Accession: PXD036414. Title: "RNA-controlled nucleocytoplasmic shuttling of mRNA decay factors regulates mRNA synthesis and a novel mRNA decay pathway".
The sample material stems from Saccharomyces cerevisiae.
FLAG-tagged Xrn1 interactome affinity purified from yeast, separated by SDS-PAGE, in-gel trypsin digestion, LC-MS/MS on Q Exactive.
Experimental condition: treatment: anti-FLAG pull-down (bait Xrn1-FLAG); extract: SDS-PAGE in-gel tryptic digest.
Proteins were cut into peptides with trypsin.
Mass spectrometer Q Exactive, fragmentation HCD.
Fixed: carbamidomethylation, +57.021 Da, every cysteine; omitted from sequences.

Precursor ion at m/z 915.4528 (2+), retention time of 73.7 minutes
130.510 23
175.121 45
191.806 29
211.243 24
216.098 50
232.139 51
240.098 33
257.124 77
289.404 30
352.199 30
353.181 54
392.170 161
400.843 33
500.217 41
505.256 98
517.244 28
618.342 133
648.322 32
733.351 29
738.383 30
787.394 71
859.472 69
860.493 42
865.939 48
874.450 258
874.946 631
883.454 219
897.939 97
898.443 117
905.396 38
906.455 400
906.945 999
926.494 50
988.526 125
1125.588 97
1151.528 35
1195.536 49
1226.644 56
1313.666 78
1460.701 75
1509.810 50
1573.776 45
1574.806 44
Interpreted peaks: y1 175.121, y2 232.139, b2-17 240.098, b2 257.124, b3-18 352.199, b3-17 353.181, y3 392.170, b4-17 500.217, y4 505.256, b4 517.244, y5 618.342, y11-18(2+) 648.322, y13(2+) 787.394, y7 859.472, prec-64(2+) 883.454, prec-18(2+) 906.455, prec-17(2+) 906.945, y8 988.526, y9 1125.588, b10-17 1195.536, y10 1226.644, y11 1313.666, y12 1460.701, y13 1573.776
Putative peptide: QQLM[Oxidation]STHEQILICGR
Match confidence: confident
Modified residues: oxidation on M4; Calculated monoisotopic mass: 1828.8924 Da; Precursor error: -0.7 ppm; Bonds covered: 12 of 14; From protein: Low-affinity Fe(2+) transport protein (FET4, P40988); Protein's organism: Saccharomyces cerevisiae; Measured neutral mass: 1828.891 Da